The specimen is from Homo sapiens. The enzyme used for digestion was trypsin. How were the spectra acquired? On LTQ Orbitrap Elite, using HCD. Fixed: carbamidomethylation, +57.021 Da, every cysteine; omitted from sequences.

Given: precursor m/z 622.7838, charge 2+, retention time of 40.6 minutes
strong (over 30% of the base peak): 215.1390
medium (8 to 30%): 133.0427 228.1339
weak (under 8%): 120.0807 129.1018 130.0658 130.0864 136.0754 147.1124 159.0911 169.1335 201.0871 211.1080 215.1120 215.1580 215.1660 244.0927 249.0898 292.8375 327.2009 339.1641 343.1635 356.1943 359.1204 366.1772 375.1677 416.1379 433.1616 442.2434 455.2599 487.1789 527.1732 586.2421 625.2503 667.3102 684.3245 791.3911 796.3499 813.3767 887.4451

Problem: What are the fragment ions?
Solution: 215.1390: y2; 375.1677: y3; 228.1339: b2; 327.2009: b3; 455.2599: b4; 684.3245: b6; 813.3767: b7; 211.1080: b2-NH3; 667.3102: b6-NH3; 796.3499: b7-NH3; 244.0927: int(QD); 356.1943: int(QVQ); 359.1204: int(DNE); 416.1379: int(DNEG); 487.1789: int(QDNE); 133.0427: C(cam) immonium

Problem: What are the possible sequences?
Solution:
1. VQVQDNEGCPV, 0.99

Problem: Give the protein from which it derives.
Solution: Filamin-A (FLNA, P21333), residues 709 to 719.

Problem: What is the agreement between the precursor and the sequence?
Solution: Compared with the calculated m/z (622.7824), the error amounts to +2.2 ppm.